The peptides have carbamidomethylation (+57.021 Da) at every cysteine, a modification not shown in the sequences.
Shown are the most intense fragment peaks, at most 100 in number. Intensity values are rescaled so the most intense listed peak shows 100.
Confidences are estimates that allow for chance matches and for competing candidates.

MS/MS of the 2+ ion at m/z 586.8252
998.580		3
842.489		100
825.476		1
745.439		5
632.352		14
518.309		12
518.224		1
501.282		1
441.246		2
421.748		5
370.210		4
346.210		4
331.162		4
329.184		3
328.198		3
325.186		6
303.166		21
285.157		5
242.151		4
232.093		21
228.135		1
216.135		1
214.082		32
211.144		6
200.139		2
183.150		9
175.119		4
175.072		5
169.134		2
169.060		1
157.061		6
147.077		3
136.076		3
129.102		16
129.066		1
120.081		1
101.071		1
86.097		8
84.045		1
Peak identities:
175.12	y1
518.31	y4
632.35	y5
745.44	y6
842.49	y7
421.75	y7++
998.58	y9
175.07	b2
232.09	b3
331.16	b4
501.28	y4-NH3
157.06	b2-H2O
214.08	b3-H2O
147.08	a2
303.17	a4
183.15	int PL-CO
200.14	int LN-CO
211.14	int PL
228.14	int LN
325.19	int PLN
86.10	Imm-L/I
120.08	Imm-F
Proposed peptide: SSGVPLNPVFR
How sure: 99%
Modified residues: none
Chemical formula: C53H85N15O15
Error: +0.8 ppm
Explained intensity: 84%
Bonds covered: 7 of 10
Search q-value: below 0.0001
Residues whose order the peaks leave open: P8-F10

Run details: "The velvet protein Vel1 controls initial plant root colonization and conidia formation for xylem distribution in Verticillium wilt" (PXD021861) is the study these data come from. Organism of origin: Verticillium dahliae JR2. Sample conditions: strain: JR2; material: mycelium; medium: potato dextrose medium; time: 72 h growth; extract: GFP-Trap affinity pull-down. For digestion, trypsin was used. Tandem mass spectra were obtained on Q Exactive HF. Fragment peaks have been charge-reduced to 1+ wherever their charge could be determined.